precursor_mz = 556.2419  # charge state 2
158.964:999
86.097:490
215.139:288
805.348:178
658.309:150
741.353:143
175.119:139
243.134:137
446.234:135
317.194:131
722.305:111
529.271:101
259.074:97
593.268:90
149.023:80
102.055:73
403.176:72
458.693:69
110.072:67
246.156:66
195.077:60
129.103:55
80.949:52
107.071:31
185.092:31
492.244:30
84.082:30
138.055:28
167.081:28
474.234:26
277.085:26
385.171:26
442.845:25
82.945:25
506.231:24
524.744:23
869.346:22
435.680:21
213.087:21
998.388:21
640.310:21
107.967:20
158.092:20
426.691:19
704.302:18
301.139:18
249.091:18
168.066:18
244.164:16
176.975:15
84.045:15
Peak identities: y1 +R 175.119, y2 +A 246.156, y3 +A 317.194, y4 +E 446.234, y5 +M(ox) 593.268, y6 +E 722.305, y7 +M(ox) 869.346, y8 +E 998.388, b2 +LE 243.134, y1-NH3 158.092, y5-CH4SO 529.271, y6-CH4SO 658.309, y6-H2O 704.302, y7-CH4SO 805.348, a2 215.139, immonium E-H2O 84.045, immonium L/I 86.097, immonium E 102.055
Matches: {"LEM(ox)EM(ox)EAAR": "confident, 99%"}
Precursor mass error: +0.6 ppm; Backbone bonds with an ion: 8 of 8; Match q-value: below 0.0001; Protein: Non-POU domain-containing octamer-binding protein (NONO, Q15233); Residues: 296-304; Organism: Homo sapiens; Measured neutral mass: 1110.469 Da; Residues the ladder does not order: none

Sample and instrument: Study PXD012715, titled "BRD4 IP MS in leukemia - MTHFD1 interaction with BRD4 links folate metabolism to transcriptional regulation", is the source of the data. This one is from Homo sapiens. Digest: trypsin. Spectra were acquired by HCD fragmentation; the instrument was Q Exactive.